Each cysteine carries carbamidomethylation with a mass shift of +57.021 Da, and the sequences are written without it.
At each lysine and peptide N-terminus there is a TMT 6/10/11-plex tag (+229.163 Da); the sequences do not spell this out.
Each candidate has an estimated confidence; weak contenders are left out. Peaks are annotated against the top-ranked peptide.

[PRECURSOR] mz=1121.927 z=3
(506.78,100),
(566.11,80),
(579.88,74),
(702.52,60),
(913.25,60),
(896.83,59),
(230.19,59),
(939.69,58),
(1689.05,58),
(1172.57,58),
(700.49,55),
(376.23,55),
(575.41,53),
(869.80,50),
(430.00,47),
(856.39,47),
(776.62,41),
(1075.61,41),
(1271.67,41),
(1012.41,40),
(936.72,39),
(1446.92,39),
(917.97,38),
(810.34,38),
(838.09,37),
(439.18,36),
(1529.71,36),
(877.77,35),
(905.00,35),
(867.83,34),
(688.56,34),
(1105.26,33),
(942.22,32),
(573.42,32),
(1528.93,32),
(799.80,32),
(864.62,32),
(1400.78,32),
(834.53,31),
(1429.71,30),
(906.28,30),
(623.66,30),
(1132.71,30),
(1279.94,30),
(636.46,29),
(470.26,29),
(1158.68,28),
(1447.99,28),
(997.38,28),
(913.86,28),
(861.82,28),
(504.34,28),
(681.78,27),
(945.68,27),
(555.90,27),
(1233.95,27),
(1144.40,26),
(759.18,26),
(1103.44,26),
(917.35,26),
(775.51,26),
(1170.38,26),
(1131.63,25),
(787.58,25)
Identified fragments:
- 579.88: b8++
- 702.52: b4
- 700.49: b10++
- 376.23: y1
- 575.41: y3
- 1271.67: b9
- 1446.92: y12
- 917.97: y16++
- 688.56: y4
- 573.42: b3
- 1528.93: b11
- 636.46: b9++
- 1158.68: b8
- 1447.99: y12 M+1
- 504.34: y2
- 1233.95: y21++
- 1103.44: y19++
- 775.51: y5
- 1131.63: y9
Suggested sequence: TLEEGHDFIQEFPGSPAFAALTSIAQK selected as M+1 [fairly high]
Chemical formula: C148[13C]8H238N34[15N]2O46
Cleavages seen: 14 of 26
Protein's organism: Homo sapiens
Stretches of unproven order: T1-E3, G5-H6, D7-F8, F12-S15, P16-F18, A19-T22

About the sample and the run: Biological source: Homo sapiens. Enzyme: trypsin. Acquisition details: instrument Orbitrap Fusion, fragmentation HCD. Fragments were measured at unit resolution, so match them within 0.5 m/z.